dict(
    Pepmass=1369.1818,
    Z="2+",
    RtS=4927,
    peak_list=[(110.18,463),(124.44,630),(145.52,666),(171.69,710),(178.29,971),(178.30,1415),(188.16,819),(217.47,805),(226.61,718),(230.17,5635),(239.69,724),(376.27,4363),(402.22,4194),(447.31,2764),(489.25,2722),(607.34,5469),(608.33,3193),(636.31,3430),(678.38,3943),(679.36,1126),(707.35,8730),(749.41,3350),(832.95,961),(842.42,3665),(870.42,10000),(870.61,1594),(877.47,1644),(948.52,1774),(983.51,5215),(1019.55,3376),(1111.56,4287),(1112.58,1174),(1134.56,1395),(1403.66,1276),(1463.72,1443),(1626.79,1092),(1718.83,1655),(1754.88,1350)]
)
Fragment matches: 376.27 is y(1) +K[TMT6plex]; 447.31 is y(2) +A; 607.34 is y(3) +C[Carbamidomethyl]; 678.38 is y(4) +A; 749.41 is y(5) +A; 877.47 is y(6) +Q; 948.52 is y(7) +A; 1019.55 is y(8) +A; 1463.72 is y(12); 1626.79 is y(13) +Y; 402.22 is b(2) +[TMT6plex]-GD; 489.25 is b(3) +S; 636.31 is b(4) +F; 707.35 is b(5) +A; 870.42 is b(6) +Y; 983.51 is b(7) +I; 1111.56 is b(8) +Q; 1403.66 is b(10) +YE; 842.42 is a(6); 230.17 is whole tag
Sequence: [TMT6plex]-GDSFAYIQYESLDAAQAAC[Carbamidomethyl]AK[TMT6plex]
Match confidence: near certain
PTMs: a TMT 6/10/11-plex tag on the N-terminus, carbamidomethylation on C19 and a TMT 6/10/11-plex tag on K21
Formula: C115[13C]8H187N27[15N]2O39S
Precursor mass error: +0.7 ppm
Bonds covered: 17 of 20
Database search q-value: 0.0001
Precursor neutral mass: 2736.349 Da

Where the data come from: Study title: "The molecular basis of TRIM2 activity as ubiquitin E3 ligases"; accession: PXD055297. The study covers Homo sapiens and Mus musculus. Recorded for this sample: method: TMT isobaric labelling, high pH reversed-phase fractionation, nanoLC-MS/MS DDA; fraction: fraction 11. The protease here was trypsin. Fragmented using HCD.